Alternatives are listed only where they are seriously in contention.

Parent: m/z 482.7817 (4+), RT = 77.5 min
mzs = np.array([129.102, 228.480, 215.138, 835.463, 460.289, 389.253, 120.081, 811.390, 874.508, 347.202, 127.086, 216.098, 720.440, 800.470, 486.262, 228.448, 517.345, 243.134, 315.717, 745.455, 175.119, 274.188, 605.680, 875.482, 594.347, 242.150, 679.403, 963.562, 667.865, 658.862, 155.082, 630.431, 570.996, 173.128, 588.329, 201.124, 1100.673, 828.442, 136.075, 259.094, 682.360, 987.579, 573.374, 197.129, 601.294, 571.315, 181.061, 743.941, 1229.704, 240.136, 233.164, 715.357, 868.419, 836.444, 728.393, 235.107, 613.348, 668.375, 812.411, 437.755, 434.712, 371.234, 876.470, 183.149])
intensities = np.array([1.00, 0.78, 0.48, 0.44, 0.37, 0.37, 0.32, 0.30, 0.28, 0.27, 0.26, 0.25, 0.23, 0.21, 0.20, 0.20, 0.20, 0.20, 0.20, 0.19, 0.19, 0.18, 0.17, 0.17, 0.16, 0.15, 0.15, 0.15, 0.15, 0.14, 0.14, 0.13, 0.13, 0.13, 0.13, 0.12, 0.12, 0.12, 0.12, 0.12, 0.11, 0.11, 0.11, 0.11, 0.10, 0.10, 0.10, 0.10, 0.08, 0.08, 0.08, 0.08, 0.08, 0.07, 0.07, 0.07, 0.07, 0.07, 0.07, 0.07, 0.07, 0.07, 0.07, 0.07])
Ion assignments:
- a2, 173.128
- y1, 175.119
- b2, 201.124
- y5^2, 315.717
- y3-H2O, 371.234
- y3, 389.253
- y7^2, 437.755
- y4, 517.345
- b5, 571.315
- y15^3, 605.680
- y5, 630.431
- y11^2, 679.403
- y12^2, 743.941
- y6, 745.455
- y13^2, 800.470
- b7, 828.442
- y7, 874.508
- y8, 987.579
- y9, 1100.673
- y10, 1229.704
Sequences that fit:
* ISQLEKELIEDLKTLR (0.99)
PTMs: none | Explained intensity: 27% | Bonds covered: 14 of 15 | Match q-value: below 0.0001 | Taxon: Homo sapiens | Precursor neutral mass: 1927.098 Da | Order taken from the database: T14-L15

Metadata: The sample material stems from Homo sapiens. Sample details: strain: HEK-293T; material: nuclear extract; extract: mNeonGreen-Trap immunoprecipitation. Enzyme used for proteolysis: trypsin. MS2 spectra: HCD, acquired on Orbitrap Exploris 480.